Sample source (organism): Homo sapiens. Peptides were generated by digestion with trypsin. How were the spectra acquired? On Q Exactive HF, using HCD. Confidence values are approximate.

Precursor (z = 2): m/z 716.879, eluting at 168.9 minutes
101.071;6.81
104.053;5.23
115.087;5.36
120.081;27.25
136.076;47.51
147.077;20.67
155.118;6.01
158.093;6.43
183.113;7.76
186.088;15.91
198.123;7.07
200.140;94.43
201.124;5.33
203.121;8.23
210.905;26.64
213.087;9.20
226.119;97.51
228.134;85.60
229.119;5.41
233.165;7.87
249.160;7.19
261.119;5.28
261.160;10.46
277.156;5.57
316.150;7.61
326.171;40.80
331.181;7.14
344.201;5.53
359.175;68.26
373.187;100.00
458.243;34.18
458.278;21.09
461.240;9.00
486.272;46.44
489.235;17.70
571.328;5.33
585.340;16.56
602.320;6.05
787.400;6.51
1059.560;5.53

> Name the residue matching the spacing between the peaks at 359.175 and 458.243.
Between the peaks lies a gap of 99.068, matching valine (V), for which the residue mass is 99.068.

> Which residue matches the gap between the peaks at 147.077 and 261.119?
The interval measures 114.042 and matches asparagine (N), residue mass 114.043.

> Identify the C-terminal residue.
G (glycine).

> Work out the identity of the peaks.
147.077 y2 | 261.119 y3 | 228.134 b2 | 359.175 b3 | 458.243 b4 | 571.328 b5 | 1059.560 b9 | 200.140 a2 | 331.181 a3 | 158.093 internal-NA-CO | 186.088 internal-NA | 201.124 internal-DL-CO | 213.087 internal-PD | 229.119 internal-DL | 249.160 internal-LY-CO | 277.156 internal-LY | 326.171 internal-IPD | 344.201 internal-IMV | 489.235 internal-PDLY | 602.320 internal-PDLYL | 104.053 immonium M | 136.076 immonium Y

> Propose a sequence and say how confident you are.
NIMVIPDLYLNAG, 99%

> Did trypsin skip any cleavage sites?
No, none.

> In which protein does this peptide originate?
Glutamate dehydrogenase 1, mitochondrial (GLUD1, P00367), residues 421 to 433.

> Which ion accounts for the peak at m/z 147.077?
m/z 147.077 = y2; the last 2 residues (AG), charge 1+.

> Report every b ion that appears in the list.
b2, b3, b4, b5 and b9.